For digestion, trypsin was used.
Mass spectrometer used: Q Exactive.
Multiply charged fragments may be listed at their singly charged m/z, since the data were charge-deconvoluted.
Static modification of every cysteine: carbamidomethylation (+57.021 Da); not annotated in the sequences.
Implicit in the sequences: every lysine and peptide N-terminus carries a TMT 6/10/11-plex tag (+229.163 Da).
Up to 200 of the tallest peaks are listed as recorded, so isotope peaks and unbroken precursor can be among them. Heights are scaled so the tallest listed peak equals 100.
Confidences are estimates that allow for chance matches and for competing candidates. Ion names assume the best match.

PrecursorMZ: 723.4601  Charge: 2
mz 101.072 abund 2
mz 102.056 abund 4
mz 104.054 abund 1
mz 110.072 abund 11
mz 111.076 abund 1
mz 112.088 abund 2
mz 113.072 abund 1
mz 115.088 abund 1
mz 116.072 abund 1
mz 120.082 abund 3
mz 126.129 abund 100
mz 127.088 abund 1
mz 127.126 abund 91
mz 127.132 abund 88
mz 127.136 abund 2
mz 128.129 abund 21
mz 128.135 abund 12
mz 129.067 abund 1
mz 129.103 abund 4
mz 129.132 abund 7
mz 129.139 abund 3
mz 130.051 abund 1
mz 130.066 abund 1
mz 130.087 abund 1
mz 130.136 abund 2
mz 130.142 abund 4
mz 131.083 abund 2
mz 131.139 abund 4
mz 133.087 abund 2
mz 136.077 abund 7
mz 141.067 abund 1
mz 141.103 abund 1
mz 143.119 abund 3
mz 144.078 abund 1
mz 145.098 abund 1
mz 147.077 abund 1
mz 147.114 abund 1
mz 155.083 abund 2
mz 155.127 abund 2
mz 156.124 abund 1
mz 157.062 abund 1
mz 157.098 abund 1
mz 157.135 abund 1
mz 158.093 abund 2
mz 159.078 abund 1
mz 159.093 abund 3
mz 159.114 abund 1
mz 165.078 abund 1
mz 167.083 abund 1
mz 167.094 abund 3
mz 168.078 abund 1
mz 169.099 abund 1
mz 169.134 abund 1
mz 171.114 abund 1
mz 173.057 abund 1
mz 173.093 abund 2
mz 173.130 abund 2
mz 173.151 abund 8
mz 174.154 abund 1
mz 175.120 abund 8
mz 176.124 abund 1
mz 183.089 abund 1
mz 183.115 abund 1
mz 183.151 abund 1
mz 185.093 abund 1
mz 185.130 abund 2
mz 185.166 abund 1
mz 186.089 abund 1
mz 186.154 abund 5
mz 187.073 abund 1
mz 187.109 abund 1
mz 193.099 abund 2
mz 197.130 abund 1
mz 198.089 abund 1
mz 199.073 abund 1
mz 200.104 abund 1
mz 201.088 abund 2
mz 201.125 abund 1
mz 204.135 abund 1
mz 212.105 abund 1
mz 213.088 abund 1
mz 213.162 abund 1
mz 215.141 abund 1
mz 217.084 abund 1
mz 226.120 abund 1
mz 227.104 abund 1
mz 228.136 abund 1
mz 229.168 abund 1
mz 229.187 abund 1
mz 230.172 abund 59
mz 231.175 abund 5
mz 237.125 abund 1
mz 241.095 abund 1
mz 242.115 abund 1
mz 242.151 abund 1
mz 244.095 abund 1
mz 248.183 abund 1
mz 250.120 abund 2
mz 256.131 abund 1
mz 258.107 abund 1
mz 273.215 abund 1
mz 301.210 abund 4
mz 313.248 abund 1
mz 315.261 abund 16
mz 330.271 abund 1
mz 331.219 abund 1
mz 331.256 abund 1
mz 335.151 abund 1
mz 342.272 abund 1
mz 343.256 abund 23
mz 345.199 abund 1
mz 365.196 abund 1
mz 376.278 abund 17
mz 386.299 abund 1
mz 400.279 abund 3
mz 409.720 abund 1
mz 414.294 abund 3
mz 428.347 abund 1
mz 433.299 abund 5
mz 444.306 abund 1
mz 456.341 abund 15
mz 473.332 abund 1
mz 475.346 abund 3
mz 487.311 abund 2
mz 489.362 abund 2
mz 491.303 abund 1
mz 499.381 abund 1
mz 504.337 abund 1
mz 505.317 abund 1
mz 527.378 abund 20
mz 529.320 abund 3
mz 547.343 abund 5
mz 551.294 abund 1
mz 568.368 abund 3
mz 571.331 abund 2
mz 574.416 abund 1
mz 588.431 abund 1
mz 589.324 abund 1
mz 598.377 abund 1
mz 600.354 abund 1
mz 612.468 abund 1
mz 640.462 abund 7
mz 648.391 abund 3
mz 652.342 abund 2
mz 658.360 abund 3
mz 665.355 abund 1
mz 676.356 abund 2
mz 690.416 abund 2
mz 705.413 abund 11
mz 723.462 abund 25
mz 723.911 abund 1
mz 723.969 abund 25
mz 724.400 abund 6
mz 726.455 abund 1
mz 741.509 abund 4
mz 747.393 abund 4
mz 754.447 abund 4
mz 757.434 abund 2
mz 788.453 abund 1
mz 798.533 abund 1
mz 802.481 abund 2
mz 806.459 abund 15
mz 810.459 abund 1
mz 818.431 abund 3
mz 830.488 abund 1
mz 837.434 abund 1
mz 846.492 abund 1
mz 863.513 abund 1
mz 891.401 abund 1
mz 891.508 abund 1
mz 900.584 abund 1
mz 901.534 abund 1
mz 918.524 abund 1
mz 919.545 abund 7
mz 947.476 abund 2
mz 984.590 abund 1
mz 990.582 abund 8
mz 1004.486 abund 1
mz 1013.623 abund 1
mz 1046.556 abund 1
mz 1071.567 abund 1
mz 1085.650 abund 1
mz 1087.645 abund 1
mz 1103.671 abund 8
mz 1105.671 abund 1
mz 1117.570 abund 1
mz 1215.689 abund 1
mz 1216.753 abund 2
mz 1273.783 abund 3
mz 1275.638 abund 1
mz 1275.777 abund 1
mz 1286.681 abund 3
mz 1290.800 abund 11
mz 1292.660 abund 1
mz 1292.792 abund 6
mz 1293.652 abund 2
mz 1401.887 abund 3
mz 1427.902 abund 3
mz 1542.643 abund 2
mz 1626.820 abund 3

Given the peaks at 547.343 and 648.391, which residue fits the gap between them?
The difference is 101.048, which corresponds to threonine (T), residue mass 101.048.

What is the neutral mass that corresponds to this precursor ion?
1444.906 Da, which is the difference m/z − 1.00728 multiplied by 2.

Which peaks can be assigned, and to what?
126.129 [reporter ion] | 127.126 [reporter ion] | 127.132 [reporter ion] | 127.136 [reporter ion] | 128.129 [reporter ion] | 128.135 [reporter ion] | 129.132 [reporter ion] | 129.139 [reporter ion] | 130.136 [reporter ion] | 130.142 [reporter ion] | 131.139 [reporter ion] | 230.172 [intact tag] | 231.175 [intact tag M+1] | 315.261 [a1+] | 343.256 [b1+] | 376.278 [y1+] | 428.347 [a2+] | 433.299 [y2+] | 456.341 [b2+] | 499.381 [a3+] | 527.378 [b3+] | 547.343 [y3+] | 612.468 [a4+] | 640.462 [b4+] | 648.391 [y4+] | 705.413 [y5+] | 723.462 [precursor++] | 723.969 [precursor++ M+1] | 741.509 [b5+] | 788.453 [y6-H2O+] | 798.533 [b6+] | 806.459 [y6+] | 901.534 [y7-H2O+] | 919.545 [y7+] | 990.582 [y8+] | 1013.623 [b8+] | 1085.650 [y9-H2O+] | 1103.671 [y9+]

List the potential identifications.
ILAITGTNGK (0.99)

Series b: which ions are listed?
b1, b2, b3, b4, b5, b6 and b8.

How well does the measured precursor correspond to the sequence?
The calculated m/z equals 723.4582; accordingly, the error equals +2.6 ppm.